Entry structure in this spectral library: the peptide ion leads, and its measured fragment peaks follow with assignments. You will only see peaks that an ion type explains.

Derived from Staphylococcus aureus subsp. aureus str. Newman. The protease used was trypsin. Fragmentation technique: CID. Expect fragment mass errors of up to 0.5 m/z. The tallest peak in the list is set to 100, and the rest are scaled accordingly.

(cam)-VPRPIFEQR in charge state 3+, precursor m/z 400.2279
129.04 6 a(1)
303.16 3 y(2)
382.18 9 a(3)
384.63 5 b(6)(2+)
473.29 4 y(7)(2+)
521.86 100 y(8)(2+)
579.39 2 y(4)
Est. probability: 85%

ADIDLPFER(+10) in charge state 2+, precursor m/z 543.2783
187.07 3 b(2)
272.17 2 a(3)
300.22 5 b(3)
397.23 4 b(4)-18
415.22 20 b(4)
441.34 5 y(7)-18(2+)
450.18 28 y(7)(2+)
461.31 3 y(3)
500.38 11 a(5)
510.32 7 b(5)-18
511.50 1 b(5)-18 13C
528.28 55 b(5)
534.13 14 parent-18(2+)
558.35 100 y(4)
671.32 30 y(5)
786.49 45 y(6)
899.57 10 y(7)
901.51 3 b(8)
Est. probability: 99%

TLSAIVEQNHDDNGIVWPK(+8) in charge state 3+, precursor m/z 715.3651
638.19 10 y(17)-18(3+)
780.72 10 y(13)(2+)
829.95 24 y(14)(2+)
886.78 15 y(15)(2+)
922.23 12 y(16)(2+)
956.50 5 b(9)
965.79 100 y(17)(2+)
Est. probability: 99%

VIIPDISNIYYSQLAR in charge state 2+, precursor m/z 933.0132
487.31 1 y(4)
574.39 4 y(5)
737.54 6 y(6)
761.32 2 y(13)-18(2+)
770.63 100 y(13)(2+)
827.19 31 y(14)(2+)
900.49 14 y(7)
901.59 6 y(7) 13C
965.66 2 b(9)
1013.59 2 y(8)
1014.59 1 y(8) 13C
1127.70 3 y(9)
1214.70 9 y(10)
1215.71 6 y(10) 13C
1291.70 2 b(11)
1539.89 14 y(13)
1540.87 16 y(13) 13C
Est. probability: 99%